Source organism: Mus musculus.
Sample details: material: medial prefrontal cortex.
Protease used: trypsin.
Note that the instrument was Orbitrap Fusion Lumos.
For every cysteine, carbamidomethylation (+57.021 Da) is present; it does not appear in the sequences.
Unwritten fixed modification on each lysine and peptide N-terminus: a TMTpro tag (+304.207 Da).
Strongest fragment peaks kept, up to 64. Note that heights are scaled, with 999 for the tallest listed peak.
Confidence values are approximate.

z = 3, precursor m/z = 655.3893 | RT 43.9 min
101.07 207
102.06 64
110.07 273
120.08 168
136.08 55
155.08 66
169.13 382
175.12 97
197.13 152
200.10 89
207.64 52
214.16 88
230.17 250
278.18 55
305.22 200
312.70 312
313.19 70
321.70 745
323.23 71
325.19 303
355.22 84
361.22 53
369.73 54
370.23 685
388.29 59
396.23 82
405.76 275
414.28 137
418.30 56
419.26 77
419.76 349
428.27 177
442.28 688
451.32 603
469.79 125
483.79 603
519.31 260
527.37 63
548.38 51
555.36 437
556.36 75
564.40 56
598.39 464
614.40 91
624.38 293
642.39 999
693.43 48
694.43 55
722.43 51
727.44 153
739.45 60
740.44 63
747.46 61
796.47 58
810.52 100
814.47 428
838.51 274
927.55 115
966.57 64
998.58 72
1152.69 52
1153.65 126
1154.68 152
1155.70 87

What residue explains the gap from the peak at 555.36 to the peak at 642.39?
The two peaks differ by 87.03; this matches serine (S), residue mass 87.03.

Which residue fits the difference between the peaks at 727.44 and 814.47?
Observed 87.03, residue mass 87.03, matched to serine (S).

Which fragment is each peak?
y1 +K: 451.32
y2 +F: 598.39
y3 +E: 727.44
y4 +S: 814.47
y5 +L: 927.55
y6 +A: 998.58
b1 +H: 442.28
b2 +I: 555.36
b2++: 278.18
b3 +S: 642.39
b3++: 321.70
b4 +P: 739.45
b4++: 370.23
b5 +V: 838.51
b5++: 419.76
b6 +Q: 966.57
b6++: 483.79
b7++ +A: 519.31
b3-H2O: 624.38
b3-H2O++: 312.70
b4-H2O++: 361.22
a1: 414.28
a2: 527.37
a3: 614.40
a5: 810.52
int PV-CO: 169.13
int PV: 197.13
int QA: 200.10
int PVQ: 325.19
int PVQA: 396.23
imm Q: 101.07
imm E: 102.06
imm H: 110.07
imm F: 120.08
whole tag: 305.22

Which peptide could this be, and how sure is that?
HISPVQALSEFK (99%)

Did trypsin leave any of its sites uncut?
No missed cleavages.